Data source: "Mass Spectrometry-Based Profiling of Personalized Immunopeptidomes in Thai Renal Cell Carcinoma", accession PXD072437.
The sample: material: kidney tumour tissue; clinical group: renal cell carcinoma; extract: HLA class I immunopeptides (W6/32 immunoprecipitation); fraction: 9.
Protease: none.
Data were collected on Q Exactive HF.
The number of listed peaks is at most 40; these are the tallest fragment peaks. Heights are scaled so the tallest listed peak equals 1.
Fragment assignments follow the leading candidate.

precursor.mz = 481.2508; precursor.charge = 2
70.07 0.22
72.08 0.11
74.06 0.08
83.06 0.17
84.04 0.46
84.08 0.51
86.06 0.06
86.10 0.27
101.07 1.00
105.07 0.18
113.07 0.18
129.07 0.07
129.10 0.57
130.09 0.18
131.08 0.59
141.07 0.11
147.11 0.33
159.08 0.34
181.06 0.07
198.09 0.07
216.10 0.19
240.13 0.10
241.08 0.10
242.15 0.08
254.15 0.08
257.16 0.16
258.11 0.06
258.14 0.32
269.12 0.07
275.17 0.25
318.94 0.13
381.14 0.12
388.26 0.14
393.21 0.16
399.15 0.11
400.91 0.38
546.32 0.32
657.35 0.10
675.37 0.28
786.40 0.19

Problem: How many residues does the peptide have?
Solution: 9 residues.

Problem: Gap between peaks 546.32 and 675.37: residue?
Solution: Subtraction gives 129.05, which matches the residue mass of glutamate (E) (129.04).

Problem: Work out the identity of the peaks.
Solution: y1 (147.11), y2 (275.17), y3 (388.26), y5 (546.32), y6 (675.37), b2 (159.08), y1-H2O (129.10), y1-NH3 (130.09), y2-H2O (257.16), y2-NH3 (258.14), y6-H2O (657.35), y7-NH3 (786.40), y7-H2O++ (393.21), b2-H2O (141.07), b3-H2O (269.12), b4-NH3 (399.15), a2 (131.08), int SQ-H2O (198.09), int SQ (216.10), int IQ (242.15), int QE (258.11), immonium T (74.06), immonium E-H2O (84.04), immonium K-NH3 (84.08), immonium L/I (86.10), immonium Q (101.07)

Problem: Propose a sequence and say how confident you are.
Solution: ASQEGTIQK (firm, 99%)

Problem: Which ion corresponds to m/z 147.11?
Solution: m/z 147.11, ion y1, the last residue (K), charge 1+.

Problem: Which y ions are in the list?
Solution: y1, y2, y3, y5 and y6.

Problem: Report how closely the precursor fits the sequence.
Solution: -0.6 ppm, based on a calculated m/z of 481.2511.

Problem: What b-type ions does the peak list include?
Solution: b2.